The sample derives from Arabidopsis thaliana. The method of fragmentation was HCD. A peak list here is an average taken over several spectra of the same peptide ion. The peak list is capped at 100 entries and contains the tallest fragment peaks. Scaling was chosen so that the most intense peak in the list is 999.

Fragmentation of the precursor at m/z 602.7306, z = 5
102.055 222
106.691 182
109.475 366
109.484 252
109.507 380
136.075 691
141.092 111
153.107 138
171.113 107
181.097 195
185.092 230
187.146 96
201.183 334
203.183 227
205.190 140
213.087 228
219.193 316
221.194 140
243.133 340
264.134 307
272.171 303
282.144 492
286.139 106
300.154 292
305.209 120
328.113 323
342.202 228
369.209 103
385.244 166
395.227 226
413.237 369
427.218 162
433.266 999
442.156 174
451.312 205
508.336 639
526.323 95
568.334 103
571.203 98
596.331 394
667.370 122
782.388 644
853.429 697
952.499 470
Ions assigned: {"y1": 451.31, "y2": 508.34, "b1": 433.27, "b2": 596.33, "b3": 667.37, "b4": 782.39, "b5": 853.43, "b6": 952.50, "a2": 568.33, "PTT-H2O internal": 282.14, "DAV internal": 286.14, "PTT internal": 300.15, "PDD internal": 328.11, "VIE internal": 342.20, "AVIE internal": 413.24, "PDDN internal": 442.16, "PTTLI internal": 526.32, "PDDNE internal": 571.20, "E immonium": 102.06, "Y immonium": 136.08, "intact tag": 305.21}
Peptide call: (+304.21)-QYADAVIEVLPTTLIPDDNEGK(+304.21) - high, 90%
Chemical formula: C120[13C]14H217N31[15N]2O44 | Intensity explained: 60% | Backbone bonds with an ion: 8 of 21 | From protein: Phosphoribulokinase, chloroplastic (At1g32060, P25697) | Location: 236-257 | Organism: Arabidopsis thaliana | Residues whose order the peaks leave open: I7-E20